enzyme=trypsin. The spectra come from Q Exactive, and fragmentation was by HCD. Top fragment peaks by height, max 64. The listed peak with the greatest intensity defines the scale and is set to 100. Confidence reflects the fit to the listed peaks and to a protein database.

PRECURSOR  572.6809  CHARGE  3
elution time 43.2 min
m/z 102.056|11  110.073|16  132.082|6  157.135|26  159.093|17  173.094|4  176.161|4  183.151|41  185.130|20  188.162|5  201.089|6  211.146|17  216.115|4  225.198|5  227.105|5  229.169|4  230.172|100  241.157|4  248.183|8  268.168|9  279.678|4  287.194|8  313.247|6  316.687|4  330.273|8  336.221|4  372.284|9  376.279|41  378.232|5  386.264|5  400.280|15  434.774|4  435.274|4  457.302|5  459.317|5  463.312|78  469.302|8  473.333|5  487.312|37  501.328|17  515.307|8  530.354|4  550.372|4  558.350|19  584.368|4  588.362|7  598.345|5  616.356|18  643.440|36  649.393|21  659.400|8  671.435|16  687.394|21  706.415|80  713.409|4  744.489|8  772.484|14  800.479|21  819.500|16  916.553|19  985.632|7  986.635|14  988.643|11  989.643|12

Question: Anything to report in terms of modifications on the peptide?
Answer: Yes, report a TMT 6/10/11-plex tag on K4 and a TMT 6/10/11-plex tag on K11.

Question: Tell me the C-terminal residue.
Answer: Lysine, i.e. K.

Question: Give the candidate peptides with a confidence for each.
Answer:
1. LAEK[+229.1629]EPLGWSK[+229.1629], 0.99

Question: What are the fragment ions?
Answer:
m/z 102.056: immonium E
m/z 157.135: a2
m/z 159.093: immonium W
m/z 185.130: b2
m/z 230.172: whole tag
m/z 268.168: int(PLG)
m/z 316.687: y3-NH3^2
m/z 336.221: b4^2
m/z 376.279: y1
m/z 463.312: y2
m/z 558.350: int(AEK[+229.1629])
m/z 584.368: int(K[+229.1629]EP)
m/z 598.345: int(EK[+229.1629]E-H2O)
m/z 616.356: int(EK[+229.1629]E)
m/z 643.440: a4
m/z 649.393: y3
m/z 671.435: b4
m/z 687.394: int(AEK[+229.1629]E)
m/z 706.415: y4
m/z 713.409: int(EK[+229.1629]EP)
m/z 772.484: a5
m/z 800.479: b5
m/z 819.500: y5
m/z 916.553: y6

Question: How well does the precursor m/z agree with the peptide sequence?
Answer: The calculated value is m/z 572.6747, and the resulting error is +10.8 ppm.

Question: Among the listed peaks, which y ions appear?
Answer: y1, y2, y3, y4, y5 and y6.

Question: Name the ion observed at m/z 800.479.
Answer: That peak, m/z 800.479, is b5: the first 5 residues (LAEKE), charge 1+.